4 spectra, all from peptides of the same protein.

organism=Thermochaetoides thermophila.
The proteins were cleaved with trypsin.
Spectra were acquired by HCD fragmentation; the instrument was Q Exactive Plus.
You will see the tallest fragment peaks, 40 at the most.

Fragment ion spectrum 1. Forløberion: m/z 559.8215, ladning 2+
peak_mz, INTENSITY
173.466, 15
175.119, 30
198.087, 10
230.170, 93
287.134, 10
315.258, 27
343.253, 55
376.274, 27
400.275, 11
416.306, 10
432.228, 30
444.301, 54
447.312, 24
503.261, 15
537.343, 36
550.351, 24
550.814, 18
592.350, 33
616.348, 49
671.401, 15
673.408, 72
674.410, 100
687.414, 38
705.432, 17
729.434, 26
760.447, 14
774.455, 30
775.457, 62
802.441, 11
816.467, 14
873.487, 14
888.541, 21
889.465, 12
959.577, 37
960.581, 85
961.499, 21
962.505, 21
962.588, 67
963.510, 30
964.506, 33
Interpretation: [+229.1629]-SDALISGAR
How sure: 99%
Assigned peaks:
175.119: y1
687.414: y7
802.441: y8
432.228: b2
503.261: b3
616.348: b4
729.434: b5
816.467: b6
873.487: b7
550.814: parent-H2O++
230.170: tag ion

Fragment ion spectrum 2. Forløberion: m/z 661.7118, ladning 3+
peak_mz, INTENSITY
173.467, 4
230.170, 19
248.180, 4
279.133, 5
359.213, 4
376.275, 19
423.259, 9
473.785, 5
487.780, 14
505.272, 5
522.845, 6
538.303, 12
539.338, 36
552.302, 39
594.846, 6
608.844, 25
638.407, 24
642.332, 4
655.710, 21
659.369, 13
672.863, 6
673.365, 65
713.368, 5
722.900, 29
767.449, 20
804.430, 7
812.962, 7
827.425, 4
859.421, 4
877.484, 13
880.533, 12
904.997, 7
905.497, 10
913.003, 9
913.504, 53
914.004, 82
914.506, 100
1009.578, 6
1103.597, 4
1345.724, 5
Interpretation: [+229.1629]-EK[+229.1629]EEELEVYK[+229.1629]
How sure: 99%
Assigned peaks:
376.275: y1
539.338: y2
638.407: y3
767.449: y4
880.533: y5
1009.578: y6
812.962: y9++
359.213: b1
423.259: b3++
487.780: b4++
1103.597: b5
552.302: b5++
608.844: b6++
1345.724: b7
673.365: b7++
722.900: b8++
804.430: b9++
655.710: parent-H2O+++
230.170: tag ion

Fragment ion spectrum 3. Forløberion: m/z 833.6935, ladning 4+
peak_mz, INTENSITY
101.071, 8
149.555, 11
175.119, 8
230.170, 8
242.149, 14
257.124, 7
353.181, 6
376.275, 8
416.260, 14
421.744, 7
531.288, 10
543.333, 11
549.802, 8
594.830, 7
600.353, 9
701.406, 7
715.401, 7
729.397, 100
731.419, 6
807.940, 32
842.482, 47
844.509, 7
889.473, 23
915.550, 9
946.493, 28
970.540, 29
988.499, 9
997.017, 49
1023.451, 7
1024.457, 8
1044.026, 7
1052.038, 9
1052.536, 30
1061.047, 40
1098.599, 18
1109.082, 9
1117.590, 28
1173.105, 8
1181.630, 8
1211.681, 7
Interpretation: [+229.1629]-ALEGELQQLQTNYGQQLANK[+229.1629]DDQIR
How sure: 99%
Assigned peaks:
175.119: y1
416.260: y3
531.288: y4
594.830: y8++
715.401: y10++
807.940: y12++
889.473: y13++
946.493: y14++
997.017: y15++
1061.047: y16++
1117.590: y17++
543.333: b3
600.353: b4
729.397: b5
842.482: b6
970.540: b7
1098.599: b8
1211.681: b9
988.499: y15-NH3++
1052.038: y16-H2O++
1052.536: y16-NH3++
1109.082: y17-NH3++
1173.105: y18-NH3++
701.406: a5
242.149: internal-LQ
257.124: internal-QQ
101.071: immonium Q
230.170: tag ion

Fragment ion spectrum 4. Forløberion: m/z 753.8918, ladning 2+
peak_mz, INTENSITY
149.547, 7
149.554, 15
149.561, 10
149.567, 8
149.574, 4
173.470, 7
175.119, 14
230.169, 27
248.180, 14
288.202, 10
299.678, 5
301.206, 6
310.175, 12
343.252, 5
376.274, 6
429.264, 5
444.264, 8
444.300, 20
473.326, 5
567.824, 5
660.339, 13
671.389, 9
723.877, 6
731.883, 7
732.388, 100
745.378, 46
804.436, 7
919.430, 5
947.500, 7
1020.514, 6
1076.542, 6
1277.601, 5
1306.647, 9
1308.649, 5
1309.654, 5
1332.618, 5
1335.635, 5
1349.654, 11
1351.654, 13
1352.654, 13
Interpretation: [+229.1629]-AQLEFEEQQR
How sure: 99%
Assigned peaks:
175.119: y1
301.206: b1
429.264: b2
671.389: b4
947.500: b6
1076.542: b7
745.378: parent-NH3++
230.169: tag ion

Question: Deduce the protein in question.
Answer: Uncharacterized protein (CTHT_0011900, G0S106, Chaetomium thermophilum).

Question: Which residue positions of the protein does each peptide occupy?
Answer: AQLEFEEQQR (345-354), ALEGELQQLQTNYGQQLANKDDQIR (410-434), EKEEELEVYK (594-603), SDALISGAR (744-752).

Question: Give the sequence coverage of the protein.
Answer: Sequence coverage is 5% (54 of 1050 residues).